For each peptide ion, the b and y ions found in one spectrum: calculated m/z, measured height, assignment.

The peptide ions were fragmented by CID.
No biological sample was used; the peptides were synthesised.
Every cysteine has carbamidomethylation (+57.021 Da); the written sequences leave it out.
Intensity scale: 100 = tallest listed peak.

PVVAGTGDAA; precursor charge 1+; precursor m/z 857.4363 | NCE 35
296.197 6 b(3)+
367.234 10 b(4)+
424.255 8 b(5)+
434.188 2 y(5)+
491.210 22 y(6)+
525.303 13 b(6)+
562.247 46 y(7)+
582.325 4 b(7)+
661.315 45 y(8)+
697.352 100 b(8)+
760.384 1 y(9)+
768.389 81 b(9)+

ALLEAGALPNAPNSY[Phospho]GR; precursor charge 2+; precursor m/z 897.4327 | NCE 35
427.255 1 b(4)+
498.292 2 b(5)+
555.314 2 b(6)+
626.351 15 b(7)+
684.309 1 y(13)++
739.435 39 b(8)+
748.830 2 y(14)++
773.298 12 y(6)+
805.372 2 y(15)++
844.335 5 y(7)+
950.531 2 b(10)+
958.378 3 y(8)+
1021.568 8 b(11)+
1055.431 100 y(9)+
1168.515 12 y(10)+
1239.552 3 y(11)+
1296.573 6 y(12)+
1367.610 2 y(13)+

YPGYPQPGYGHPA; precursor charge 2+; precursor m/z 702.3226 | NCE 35
261.123 3 b(2)+
301.140 1 y(6)++
318.145 19 b(3)+
324.167 1 y(3)+
381.188 5 y(4)+
462.222 8 y(9)++
481.208 27 b(4)+
543.754 6 y(10)++
544.251 4 y(5)+
572.265 4 y(11)++
578.261 2 b(5)+
601.273 6 y(6)+
609.272 36 b(11)++
620.791 32 y(12)++
657.799 9 b(12)++
826.384 1 y(8)+
860.394 1 b(8)+
923.437 100 y(9)+
1023.457 7 b(9)+
1080.479 4 b(10)+
1086.500 4 y(10)+
1143.522 11 y(11)+
1217.537 25 b(11)+

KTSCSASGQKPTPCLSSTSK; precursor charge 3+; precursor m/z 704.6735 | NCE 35
230.150 2 b(2)+
234.145 2 y(2)+
239.110 1 b(4)++
335.193 2 y(3)+
390.171 2 b(8)++
422.225 2 y(4)+
440.216 17 y(8)++
477.213 4 b(4)+
490.740 2 y(9)++
509.257 10 y(5)+
518.248 3 b(10)++
539.266 12 y(10)++
564.245 2 b(5)+
566.774 4 b(11)++
603.313 13 y(11)++
617.298 15 b(12)++
622.341 4 y(6)+
635.282 10 b(6)+
667.343 1 y(12)++
695.853 8 y(13)++
722.314 9 b(7)+
739.369 7 y(14)++
745.840 1 b(14)++
774.888 7 y(15)++
779.335 6 b(8)+
782.371 4 y(7)+
802.382 3 b(15)++
818.404 10 y(16)++
845.898 3 b(16)++
879.424 49 y(8)+
889.414 13 b(17)++
898.419 9 y(17)++
907.394 47 b(9)+
939.938 5 b(18)++
941.935 54 y(18)++
980.472 7 y(9)+
983.454 32 b(19)++
992.459 100 y(19)++
1035.489 24 b(10)+
1077.525 94 y(10)+
1205.620 2 y(11)+
1233.589 2 b(12)+

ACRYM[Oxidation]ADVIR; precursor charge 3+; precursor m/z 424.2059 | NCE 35
175.119 5 y(1)+
194.592 3 b(3)++
232.075 9 b(2)+
276.123 2 b(4)++
287.171 2 y(5)++
288.203 22 y(2)+
349.641 43 b(5)++
360.689 9 y(6)++
385.160 20 b(6)++
387.271 49 y(3)+
388.176 22 b(3)+
442.673 42 b(7)++
492.207 7 b(8)++
502.298 53 y(4)+
520.271 92 y(8)++
548.749 3 b(9)++
551.240 10 b(4)+
573.336 76 y(5)+
600.287 100 y(9)++
698.275 6 b(5)+
720.371 6 y(6)+
769.312 2 b(6)+
883.434 2 y(7)+
884.339 3 b(7)+

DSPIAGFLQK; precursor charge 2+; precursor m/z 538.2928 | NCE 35
203.066 2 b(2)+
275.171 2 y(2)+
388.255 2 y(3)+
413.203 5 b(4)+
437.263 100 y(8)++
480.779 3 y(9)++
484.240 13 b(5)+
592.345 28 y(5)+
663.382 15 y(6)+
688.330 2 b(7)+
776.466 2 y(7)+
801.414 3 b(8)+
873.519 7 y(8)+
929.473 4 b(9)+

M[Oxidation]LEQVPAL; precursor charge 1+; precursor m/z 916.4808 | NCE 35
300.192 1 y(3)+
390.169 4 b(3)+
399.260 1 y(4)+
518.228 9 b(4)+
527.319 1 y(5)+
617.296 100 b(5)+
714.349 1 b(6)+
785.386 10 b(7)+

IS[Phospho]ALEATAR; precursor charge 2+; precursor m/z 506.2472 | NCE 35
175.119 8 y(1)+
209.624 2 y(4)++
246.156 13 y(2)+
274.145 1 y(5)++
281.090 16 b(2)+
330.687 5 y(6)++
347.204 30 y(3)+
352.127 12 b(3)+
366.206 2 y(7)++
418.241 87 y(4)+
449.705 11 y(8)++
465.211 32 b(4)+
547.283 100 y(5)+
594.253 18 b(5)+
660.367 32 y(6)+
731.405 39 y(7)+
766.338 1 b(7)+
837.375 1 b(8)+
898.403 18 y(8)+

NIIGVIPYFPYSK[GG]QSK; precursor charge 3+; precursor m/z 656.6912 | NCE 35
228.134 4 b(2)+
341.218 4 b(3)+
476.248 2 y(7)++
497.308 1 b(5)+
679.841 5 y(10)++
736.383 3 y(11)++
785.917 2 y(12)++
814.428 16 y(13)++
870.970 100 y(14)++
951.489 1 y(7)+
1358.674 1 y(10)+

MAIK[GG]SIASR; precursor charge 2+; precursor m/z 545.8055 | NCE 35
175.119 7 y(1)+
203.085 10 b(2)+
262.151 17 y(2)+
316.169 9 b(3)+
333.188 24 y(3)+
388.225 8 y(6)++
444.767 100 y(7)++
446.272 15 y(4)+
480.285 18 y(8)++
533.304 57 y(5)+
558.307 17 b(4)+
645.339 5 b(5)+
758.423 12 b(6)+
775.442 42 y(6)+
829.460 13 b(7)+
888.526 12 y(7)+
916.492 3 b(8)+
959.563 4 y(8)+